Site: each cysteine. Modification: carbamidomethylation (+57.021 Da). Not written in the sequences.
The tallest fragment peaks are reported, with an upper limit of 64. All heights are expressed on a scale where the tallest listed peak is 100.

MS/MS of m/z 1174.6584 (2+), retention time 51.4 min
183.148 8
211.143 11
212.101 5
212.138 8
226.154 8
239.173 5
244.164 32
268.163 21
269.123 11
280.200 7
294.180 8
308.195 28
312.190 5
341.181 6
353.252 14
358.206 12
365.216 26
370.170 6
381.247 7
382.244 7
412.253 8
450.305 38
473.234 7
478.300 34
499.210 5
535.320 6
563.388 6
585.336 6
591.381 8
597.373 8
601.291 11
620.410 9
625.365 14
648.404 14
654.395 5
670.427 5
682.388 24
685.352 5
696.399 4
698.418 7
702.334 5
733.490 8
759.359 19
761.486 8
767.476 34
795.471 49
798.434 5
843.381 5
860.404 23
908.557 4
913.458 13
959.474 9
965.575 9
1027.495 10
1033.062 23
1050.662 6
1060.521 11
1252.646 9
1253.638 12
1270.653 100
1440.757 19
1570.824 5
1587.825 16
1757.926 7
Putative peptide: LGLPPLGIFGIPLTVTGTQDNPK
ID confidence: confident, 99%
Calculated monoisotopic mass: 2347.3151 Da | Precursor mass error: -5.5 ppm | Cleavages seen: 18 of 22 | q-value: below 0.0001 | Observed mass: 2347.302 Da | Residues the ladder does not order: L1-L3, P12-L13, P22-K23
Fragment ions:
183.148 8 int. LP-CO
211.143 11 int. LP
212.101 5 int. NP
212.138 8 unknown
226.154 8 y2-H2O
239.173 5 unknown
244.164 32 y2
268.163 21 int. GLP
269.123 11 unknown
280.200 7 unknown
294.180 8 int. PLT-H2O
308.195 28 int. LPP
312.190 5 int. PLT
341.181 6 y3-NH3
353.252 14 a4
358.206 12 y3
365.216 26 int. GLPP
370.170 6 unknown
381.247 7 b4
382.244 7 unknown
412.253 8 unknown
450.305 38 a5
473.234 7 y4
478.300 34 b5
499.210 5 unknown
535.320 6 unknown
563.388 6 a6
585.336 6 int. PLGIFG
591.381 8 b6
597.373 8 unknown
601.291 11 y5
620.410 9 a7
625.365 14 int. PPLGIF
648.404 14 b7
654.395 5 unknown
670.427 5 unknown
682.388 24 unknown
685.352 5 unknown
696.399 4 unknown
698.418 7 unknown
702.334 5 y6
733.490 8 a8
759.359 19 y7
761.486 8 b8
767.476 34 unknown
795.471 49 unknown
798.434 5 unknown
843.381 5 y8-NH3
860.404 23 y8
908.557 4 b9
913.458 13 unknown
959.474 9 y9
965.575 9 b10
1027.495 10 unknown
1033.062 23 y20++
1050.662 6 unknown
1060.521 11 y10
1252.646 9 y12-H2O
1253.638 12 y12-NH3
1270.653 100 y12
1440.757 19 y14
1570.824 5 unknown
1587.825 16 y15
1757.926 7 y17

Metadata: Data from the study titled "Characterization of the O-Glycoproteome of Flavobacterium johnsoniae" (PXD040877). The sample under study is from Flavobacterium johnsoniae UW101. Sample conditions: strain: UW101; material: soluble fraction; extract: SDS-PAGE gel bands, trypsin digest. The digest was prepared with trypsin. Note that the instrument was Orbitrap Fusion Lumos.